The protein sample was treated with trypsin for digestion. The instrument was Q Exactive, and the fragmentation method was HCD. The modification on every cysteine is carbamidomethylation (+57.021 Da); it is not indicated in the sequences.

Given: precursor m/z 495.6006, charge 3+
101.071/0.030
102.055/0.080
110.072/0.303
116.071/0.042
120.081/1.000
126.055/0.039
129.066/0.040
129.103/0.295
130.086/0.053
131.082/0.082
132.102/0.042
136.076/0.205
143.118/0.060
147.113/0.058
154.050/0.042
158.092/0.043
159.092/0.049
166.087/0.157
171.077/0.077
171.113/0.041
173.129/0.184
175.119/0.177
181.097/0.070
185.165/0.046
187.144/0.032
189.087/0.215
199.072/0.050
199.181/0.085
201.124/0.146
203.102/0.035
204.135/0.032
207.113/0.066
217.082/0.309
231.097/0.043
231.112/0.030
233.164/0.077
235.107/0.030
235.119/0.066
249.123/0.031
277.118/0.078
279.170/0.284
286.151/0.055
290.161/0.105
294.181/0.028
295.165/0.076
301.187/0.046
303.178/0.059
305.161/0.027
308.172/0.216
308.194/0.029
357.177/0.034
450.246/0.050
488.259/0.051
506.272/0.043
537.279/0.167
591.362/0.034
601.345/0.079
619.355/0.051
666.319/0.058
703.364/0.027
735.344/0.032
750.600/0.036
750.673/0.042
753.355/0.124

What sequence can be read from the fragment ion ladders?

A neutral mass of 1483.780 Da follows from the precursor at m/z 495.6006 with charge 3+.

y ions: C-terminus first, starting mass water plus a proton (19.018):
y1 175.119: +156.101 = R
y2 303.178: +128.059 = Q
y3 450.246: +147.068 = F
y4 537.279: +87.033 = S
y5 666.319: +129.040 = E
y6 753.355: +87.036 = S
End of the y ladder to MH+: 731.43 = a gap of unknown composition

b ions: N-terminus first, starting mass one proton (1.007):
b2 171.113: +170.106 = a gap (could be A + V, or G + L/I, in either order)
b3 308.172: +137.059 = H
b5 506.272: +198.100 = a gap (could be P + T, in either order)
b6 619.355: +113.083 = L/I

Given the precursor mass, the b ion at 619.355 and the y ion at 753.355 break bonds that are 113.08 apart: L/I

From these steps alone: <170.106>H<198.100>LLSESFQR. Read L as L or I.

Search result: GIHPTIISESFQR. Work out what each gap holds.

170.106 Da is GI, whose residues add up to 170.106.
198.100 Da is PT, whose residues add up to 198.100.
The whole peptide comes to 1483.778 Da, against 1483.780 measured.

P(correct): 99%
Identified fragments:
immonium Q: 101.07
immonium E: 102.06
immonium H: 110.07
immonium F: 120.08
a2: 143.12
y1-NH3: 158.09
b2: 171.11
int(IS-CO): 173.13
y1: 175.12
int(SE-CO): 189.09
int(SE-H2O): 199.07
int(IS): 201.12
int(SF-CO): 207.11
int(SE): 217.08
int(SF): 235.11
int(HP): 235.12
y2-NH3: 286.15
b3-H2O: 290.16
y2: 303.18
b3: 308.17
y3: 450.25
b5-H2O: 488.26
b5: 506.27
y4: 537.28
a6: 591.36
b6-H2O: 601.35
b6: 619.36
y5: 666.32
y6-H2O: 735.34
y6: 753.36